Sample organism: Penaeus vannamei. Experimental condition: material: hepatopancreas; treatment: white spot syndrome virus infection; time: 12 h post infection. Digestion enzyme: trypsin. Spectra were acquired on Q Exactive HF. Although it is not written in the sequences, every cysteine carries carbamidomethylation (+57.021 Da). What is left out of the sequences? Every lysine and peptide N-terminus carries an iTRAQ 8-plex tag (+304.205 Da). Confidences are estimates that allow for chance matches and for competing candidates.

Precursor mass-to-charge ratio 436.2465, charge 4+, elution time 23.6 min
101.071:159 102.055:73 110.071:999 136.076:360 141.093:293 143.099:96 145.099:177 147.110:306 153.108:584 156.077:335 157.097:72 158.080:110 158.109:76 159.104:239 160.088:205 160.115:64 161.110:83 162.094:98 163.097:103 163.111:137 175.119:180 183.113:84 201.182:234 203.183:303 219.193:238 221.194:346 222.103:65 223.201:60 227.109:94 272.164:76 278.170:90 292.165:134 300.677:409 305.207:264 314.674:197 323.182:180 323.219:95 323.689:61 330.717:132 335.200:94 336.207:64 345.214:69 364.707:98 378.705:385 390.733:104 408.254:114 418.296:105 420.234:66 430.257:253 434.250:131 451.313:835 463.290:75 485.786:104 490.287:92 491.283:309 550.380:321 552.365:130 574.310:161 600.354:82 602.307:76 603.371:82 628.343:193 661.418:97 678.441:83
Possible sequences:
1. EGTYQGLHTK - very strong
Modified residues: only the fixed ones
Formula: C63[13C]14H124N20[15N]2O23
Precursor mass error: -2.9 ppm
Cleavages seen: 5 of 9
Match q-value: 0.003
Protein match: Cytochrome c oxidase subunit 3 (COX3, A6YIJ8)
Organism: Penaeus vannamei
Peak labels: 101.071: imm Q | 102.055: imm E | 110.071: imm H | 136.076: imm Y | 336.207: y3-18(2+) | 345.214: y3(2+) | 434.250: b1 | 451.313: y1 | 463.290: a2 | 485.786: y6-17(2+) | 491.283: b2 | 552.365: y2 | 574.310: b3-18